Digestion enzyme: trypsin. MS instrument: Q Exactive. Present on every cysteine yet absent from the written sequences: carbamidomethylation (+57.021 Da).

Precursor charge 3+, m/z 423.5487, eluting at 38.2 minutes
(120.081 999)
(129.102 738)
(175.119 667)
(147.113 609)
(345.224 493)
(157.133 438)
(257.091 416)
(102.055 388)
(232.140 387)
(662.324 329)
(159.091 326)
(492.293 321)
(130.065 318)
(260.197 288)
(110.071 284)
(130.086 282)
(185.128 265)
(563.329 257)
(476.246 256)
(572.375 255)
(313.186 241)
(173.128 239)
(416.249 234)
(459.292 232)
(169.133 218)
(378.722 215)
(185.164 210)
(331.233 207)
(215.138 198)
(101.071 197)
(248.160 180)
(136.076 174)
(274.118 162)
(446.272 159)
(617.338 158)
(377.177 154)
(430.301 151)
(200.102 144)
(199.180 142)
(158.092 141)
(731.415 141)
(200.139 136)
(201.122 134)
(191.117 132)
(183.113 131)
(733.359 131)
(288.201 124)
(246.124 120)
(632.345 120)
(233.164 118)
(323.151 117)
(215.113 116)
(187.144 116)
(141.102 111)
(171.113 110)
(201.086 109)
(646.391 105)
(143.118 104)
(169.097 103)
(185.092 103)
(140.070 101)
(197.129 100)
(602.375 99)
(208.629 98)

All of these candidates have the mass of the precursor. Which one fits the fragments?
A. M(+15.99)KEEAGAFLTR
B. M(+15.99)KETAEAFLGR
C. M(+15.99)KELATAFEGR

Choose B, M(+15.99)KETAEAFLGR. Matches (b and y ions) = 1 for A, 5 for B and 2 for C.

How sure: almost certain
Annotation: 102.055 -> immonium E, 120.081 -> immonium F, 158.092 -> y1-NH3, 175.119 -> y1, 215.113 -> y2-NH3, 232.140 -> y2, 345.224 -> y3, 492.293 -> y4, 563.329 -> y5